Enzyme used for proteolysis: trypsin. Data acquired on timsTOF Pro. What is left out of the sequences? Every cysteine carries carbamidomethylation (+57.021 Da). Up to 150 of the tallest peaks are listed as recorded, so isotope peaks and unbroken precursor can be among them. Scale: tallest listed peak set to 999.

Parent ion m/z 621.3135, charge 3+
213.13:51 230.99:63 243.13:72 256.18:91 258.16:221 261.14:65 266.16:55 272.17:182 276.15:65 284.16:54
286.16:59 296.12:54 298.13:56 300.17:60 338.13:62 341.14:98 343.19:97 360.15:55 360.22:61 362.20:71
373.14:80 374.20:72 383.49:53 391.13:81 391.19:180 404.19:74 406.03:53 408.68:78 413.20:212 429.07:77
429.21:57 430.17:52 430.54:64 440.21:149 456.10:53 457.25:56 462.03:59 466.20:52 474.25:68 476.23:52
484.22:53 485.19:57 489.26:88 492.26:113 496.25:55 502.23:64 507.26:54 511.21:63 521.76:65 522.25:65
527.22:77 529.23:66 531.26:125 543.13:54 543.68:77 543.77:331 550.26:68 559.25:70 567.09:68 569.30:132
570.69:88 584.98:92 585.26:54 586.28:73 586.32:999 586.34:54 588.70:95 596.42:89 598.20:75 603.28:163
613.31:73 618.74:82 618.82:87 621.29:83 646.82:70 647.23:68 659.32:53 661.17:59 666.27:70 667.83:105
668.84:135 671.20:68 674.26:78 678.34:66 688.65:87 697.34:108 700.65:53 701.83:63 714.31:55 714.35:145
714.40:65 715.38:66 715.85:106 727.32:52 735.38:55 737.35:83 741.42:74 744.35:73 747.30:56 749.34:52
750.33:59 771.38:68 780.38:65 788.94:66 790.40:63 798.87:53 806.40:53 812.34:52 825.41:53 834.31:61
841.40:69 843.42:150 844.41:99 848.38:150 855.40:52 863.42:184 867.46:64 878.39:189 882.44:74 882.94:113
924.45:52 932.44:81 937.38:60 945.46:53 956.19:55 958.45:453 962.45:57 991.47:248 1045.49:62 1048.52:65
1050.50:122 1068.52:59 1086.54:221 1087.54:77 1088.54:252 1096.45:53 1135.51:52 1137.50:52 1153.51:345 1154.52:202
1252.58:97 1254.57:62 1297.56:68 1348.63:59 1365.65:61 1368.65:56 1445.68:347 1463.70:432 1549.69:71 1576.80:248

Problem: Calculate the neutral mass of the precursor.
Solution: Subtract 1.00728 from the m/z and multiply the result by 3: 1860.919 Da.

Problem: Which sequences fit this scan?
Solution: VWLETFKDEQPENVK
Match probability: 99%

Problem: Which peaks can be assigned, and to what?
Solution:
586.32: y5
958.45: y8
1463.70: y12
1445.68: y12-H2O
543.77: y9++
1576.80: y13
258.16: a2
1086.54: y9
843.42: y7
440.21: internal PENV
569.30: y5-NH3
697.34: y6-NH3
667.83: y11++
844.41: y7 iso1
341.14: internal PEN
343.19: y3-NH3
489.26: y4
373.14: internal DEQ
1087.54: y9 iso1
678.34: b11-H2O++
780.38: y13-NH3++
360.22: y3
286.16: b2
1068.52: y9-H2O
429.21: internal WLE
659.32: y11-NH3++
825.41: y7-H2O

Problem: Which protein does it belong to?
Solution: Complement C1q subcomponent subunit C (C1QC, B5X3K9, Salmo salar), residues 213 to 227.

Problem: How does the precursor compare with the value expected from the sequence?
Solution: Error in ppm: -3.8 (calculated m/z 621.3159).